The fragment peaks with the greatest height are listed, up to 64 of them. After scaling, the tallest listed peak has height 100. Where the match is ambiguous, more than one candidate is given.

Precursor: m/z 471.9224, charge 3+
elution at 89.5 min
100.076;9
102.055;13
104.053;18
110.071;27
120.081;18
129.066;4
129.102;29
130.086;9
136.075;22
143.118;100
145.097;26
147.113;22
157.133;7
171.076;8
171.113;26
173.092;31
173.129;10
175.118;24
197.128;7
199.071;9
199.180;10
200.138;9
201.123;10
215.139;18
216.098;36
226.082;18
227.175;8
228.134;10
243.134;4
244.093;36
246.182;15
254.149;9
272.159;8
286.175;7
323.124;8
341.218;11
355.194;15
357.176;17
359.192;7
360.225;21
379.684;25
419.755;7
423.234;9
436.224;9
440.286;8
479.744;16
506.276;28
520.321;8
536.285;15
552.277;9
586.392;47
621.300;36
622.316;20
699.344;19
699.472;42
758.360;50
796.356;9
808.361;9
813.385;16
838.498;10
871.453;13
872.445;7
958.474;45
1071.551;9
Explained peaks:
* 175.118 = y1 +R
* 506.276 = y4 +SMI
* 621.300 = y5 +D
* 758.360 = y6 +H
* 379.684 = y6²⁺
* 871.453 = y7 +I
* 436.224 = y7²⁺
* 958.474 = y8 +S
* 479.744 = y8²⁺
* 1071.551 = y9 +I
* 536.285 = y9²⁺
* 622.316 = y11²⁺ +TA
* 171.113 = b2 +AV
* 272.159 = b3 +T
* 254.149 = b3-H2O
* 143.118 = a2
* 145.097 = int TA-CO
* 173.092 = int TA
* 173.129 = int VT-CO
* 201.123 = int VT
* 286.175 = int TAI
* 104.053 = immonium M
* 110.071 = immonium H
Possible peptides:
1) AVTAISIHDSMIR 99%
Mods: none | Precursor error: +0.6 ppm | Share of listed intensity explained: 48% | Bonds covered: 9 of 12 | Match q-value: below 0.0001 | From protein: Elongator complex protein 2 (ELP2, P42935) | Protein positions: 703-715 | Organism: Saccharomyces cerevisiae

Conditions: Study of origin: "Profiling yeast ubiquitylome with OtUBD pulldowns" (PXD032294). The sample comes from Saccharomyces cerevisiae. Conditions of this sample: material: whole cell lysate, affinity pulldown eluate; medium: YPD; time: mid-exponential phase. Protease for the digest: trypsin. Instrument for these spectra: Q Exactive.